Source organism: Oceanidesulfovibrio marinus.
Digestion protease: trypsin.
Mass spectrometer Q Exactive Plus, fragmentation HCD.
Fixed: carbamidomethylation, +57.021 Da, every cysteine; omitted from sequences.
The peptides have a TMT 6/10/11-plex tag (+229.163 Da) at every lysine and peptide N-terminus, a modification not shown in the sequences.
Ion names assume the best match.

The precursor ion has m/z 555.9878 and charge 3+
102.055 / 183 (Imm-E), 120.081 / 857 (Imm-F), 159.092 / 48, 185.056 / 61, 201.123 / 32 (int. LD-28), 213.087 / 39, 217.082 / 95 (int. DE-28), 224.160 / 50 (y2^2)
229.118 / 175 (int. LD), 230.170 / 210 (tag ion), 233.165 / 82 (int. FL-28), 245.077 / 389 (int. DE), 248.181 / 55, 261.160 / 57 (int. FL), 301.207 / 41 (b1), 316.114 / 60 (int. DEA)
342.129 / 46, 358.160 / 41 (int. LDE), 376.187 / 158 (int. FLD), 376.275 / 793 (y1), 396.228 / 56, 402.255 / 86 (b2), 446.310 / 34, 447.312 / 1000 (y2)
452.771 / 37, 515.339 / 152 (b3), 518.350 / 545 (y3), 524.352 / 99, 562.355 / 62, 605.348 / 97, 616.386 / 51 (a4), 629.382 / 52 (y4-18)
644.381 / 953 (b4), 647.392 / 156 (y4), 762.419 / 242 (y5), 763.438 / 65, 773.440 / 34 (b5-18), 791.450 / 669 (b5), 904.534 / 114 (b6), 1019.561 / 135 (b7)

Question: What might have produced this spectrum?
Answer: ATLEFLDEAAK
Chance of being right: 0.99

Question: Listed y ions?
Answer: y1, y2, y3, y4 and y5.